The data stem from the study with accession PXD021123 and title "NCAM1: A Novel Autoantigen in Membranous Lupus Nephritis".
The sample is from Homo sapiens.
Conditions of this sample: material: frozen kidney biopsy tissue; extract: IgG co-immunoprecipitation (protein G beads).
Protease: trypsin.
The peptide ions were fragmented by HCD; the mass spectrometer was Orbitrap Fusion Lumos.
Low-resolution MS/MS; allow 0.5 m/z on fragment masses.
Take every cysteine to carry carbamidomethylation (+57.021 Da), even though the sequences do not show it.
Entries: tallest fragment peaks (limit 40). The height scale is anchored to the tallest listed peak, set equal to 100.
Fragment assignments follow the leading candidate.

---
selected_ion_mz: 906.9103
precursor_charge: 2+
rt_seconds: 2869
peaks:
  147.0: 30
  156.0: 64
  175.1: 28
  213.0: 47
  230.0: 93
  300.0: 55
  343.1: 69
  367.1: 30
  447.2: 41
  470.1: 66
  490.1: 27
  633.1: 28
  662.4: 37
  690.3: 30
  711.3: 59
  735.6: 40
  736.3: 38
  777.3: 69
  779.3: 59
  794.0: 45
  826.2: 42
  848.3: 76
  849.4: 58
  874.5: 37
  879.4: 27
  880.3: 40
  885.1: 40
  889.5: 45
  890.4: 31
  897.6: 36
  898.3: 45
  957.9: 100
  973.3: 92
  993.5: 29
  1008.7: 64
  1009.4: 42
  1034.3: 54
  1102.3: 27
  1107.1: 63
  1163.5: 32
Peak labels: 156.0 y1+ +H; 213.0 y2+ +G; 300.0 y3+ +S; 470.1 y5+ +GL; 711.3 y7+ +LQ; 848.3 y8+ +H; 1034.3 y9+ +W; 1163.5 y10+ +E; 662.4 y11++ +C; 230.0 b2+ +DN; 343.1 b3+ +L; 490.1 b4+ +F; 779.3 b6+ +CE; 1102.3 b8+ +WH; 633.1 b5-NH3+; 897.6 prec-H2O++
Assignment: DNLFCEWHLQGLSGH - 0.99
Modified residues: only the fixed ones
Elemental formula: C80H113N23O24S
Monoisotopic mass: 1811.8050 Da
Precursor error: +0.6 ppm
Share of listed intensity explained: 43%
Taxon: Homo sapiens
Specificity: one end was not made by the enzyme
Residues whose order the peaks leave open: D1-N2, L9-Q10, G11-L12